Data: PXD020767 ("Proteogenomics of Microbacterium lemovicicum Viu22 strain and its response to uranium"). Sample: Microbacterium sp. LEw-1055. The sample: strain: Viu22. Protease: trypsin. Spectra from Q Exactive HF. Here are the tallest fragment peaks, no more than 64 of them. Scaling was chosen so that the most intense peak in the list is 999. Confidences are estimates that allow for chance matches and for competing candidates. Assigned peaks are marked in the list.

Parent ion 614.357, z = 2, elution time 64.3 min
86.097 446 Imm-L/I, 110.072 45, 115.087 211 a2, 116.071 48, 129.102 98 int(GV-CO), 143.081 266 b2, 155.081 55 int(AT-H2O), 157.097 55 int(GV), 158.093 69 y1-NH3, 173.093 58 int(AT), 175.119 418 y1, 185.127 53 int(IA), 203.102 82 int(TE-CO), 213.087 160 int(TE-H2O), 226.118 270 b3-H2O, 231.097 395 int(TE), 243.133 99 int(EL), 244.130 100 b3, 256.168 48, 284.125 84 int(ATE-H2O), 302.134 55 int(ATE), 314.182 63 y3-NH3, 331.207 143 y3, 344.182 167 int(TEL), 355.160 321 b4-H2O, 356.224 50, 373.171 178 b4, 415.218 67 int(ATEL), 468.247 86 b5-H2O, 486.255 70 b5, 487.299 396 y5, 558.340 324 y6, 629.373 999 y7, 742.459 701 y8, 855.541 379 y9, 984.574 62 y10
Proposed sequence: AATELIAAGVGVR
How sure: secure
Alternatives: none found
Molecular formula: C53H94N16O17
Calculated monoisotopic mass: 1226.6983 Da
Matched intensity: 97%
Cleavages seen: 9 of 12
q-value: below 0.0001
Measured neutral mass: 1226.699 Da